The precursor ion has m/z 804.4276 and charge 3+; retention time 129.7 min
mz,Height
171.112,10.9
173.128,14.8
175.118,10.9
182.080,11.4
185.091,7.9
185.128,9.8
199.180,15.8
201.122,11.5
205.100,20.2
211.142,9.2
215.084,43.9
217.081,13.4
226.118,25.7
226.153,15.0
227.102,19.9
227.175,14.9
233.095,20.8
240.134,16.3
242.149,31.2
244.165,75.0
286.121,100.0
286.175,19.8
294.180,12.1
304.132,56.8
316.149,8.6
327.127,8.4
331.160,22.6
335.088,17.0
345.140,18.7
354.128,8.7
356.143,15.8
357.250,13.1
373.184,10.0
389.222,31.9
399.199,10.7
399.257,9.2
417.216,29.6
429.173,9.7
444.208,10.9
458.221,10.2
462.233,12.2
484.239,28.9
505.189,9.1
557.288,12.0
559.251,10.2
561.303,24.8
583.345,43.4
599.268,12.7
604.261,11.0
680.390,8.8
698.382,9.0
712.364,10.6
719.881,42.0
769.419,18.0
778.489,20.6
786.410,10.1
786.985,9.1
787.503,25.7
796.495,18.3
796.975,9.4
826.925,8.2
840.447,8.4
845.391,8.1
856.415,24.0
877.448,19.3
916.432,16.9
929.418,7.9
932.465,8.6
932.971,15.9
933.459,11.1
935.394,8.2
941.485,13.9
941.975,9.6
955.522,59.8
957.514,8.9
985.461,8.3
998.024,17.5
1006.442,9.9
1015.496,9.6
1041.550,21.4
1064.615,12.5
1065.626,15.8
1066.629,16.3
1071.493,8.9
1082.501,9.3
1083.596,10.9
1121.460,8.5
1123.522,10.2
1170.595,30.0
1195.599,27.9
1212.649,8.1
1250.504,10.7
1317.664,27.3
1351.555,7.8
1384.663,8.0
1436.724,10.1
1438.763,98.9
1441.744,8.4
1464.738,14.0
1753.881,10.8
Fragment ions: 244.165 (y2 +PK), 357.250 (y3 +L), 583.345 (y5 +PE), 955.522 (y8 +PFQ), 1212.649 (y10 +EK), 1438.763 (y12 +PE), 719.881 (y12^2), 769.419 (y13^2 +V), 826.925 (y14^2 +D), 1753.881 (y15 +T), 877.448 (y15^2), 941.485 (y16^2 +Q), 998.024 (y17^2 +L), 233.095 (b2 +MT), 304.132 (b3 +A), 417.216 (b4 +I), 226.153 (y2-H2O), 840.447 (y7-H2O), 1065.626 (y9-H2O), 932.465 (y16-H2O^2), 932.971 (y16-NH3^2), 215.084 (b2-H2O), 286.121 (b3-H2O), 399.199 (b4-H2O), 856.415 (b8-H2O), 205.100 (a2), 389.222 (a4), 185.128 (int(AI)), 199.180 (int(IL-CO)), 211.142 (int(LP)), 217.081 (int(TD)), 226.118 (int(QP)), 227.102 (int(PE)), 227.175 (int(IL)), 242.149 (int(LQ)), 286.175 (int(TAI)), 316.149 (int(TDV)), 327.127 (int(QTD-H2O)), 345.140 (int(QTD)), 356.143 (int(PEE)), 373.184 (int(PFQ)), 399.257 (int(TAIL)), 444.208 (int(QTDV)), 458.221 (int(LQTD)), 484.239 (int(PEEK)), 712.364 (int(PFQPEL)), 1066.629 (y9-H2O iso1)
Peptide: MTAILQTDVPEEKPFQPELPK [90%]
Mods: none | Elemental formula: C109H175N25O34S | Intensity explained: 63% | Bond coverage: 13 of 20

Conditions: The study covers Macaca mulatta and Rattus norvegicus. Experimental condition: material: dorsolateral prefrontal cortex; time: 25.3 years of age; age group: aged; extract: heat-stable fraction, total lysate (unenriched). Digestion enzyme: trypsin. Instrument used: Q Exactive.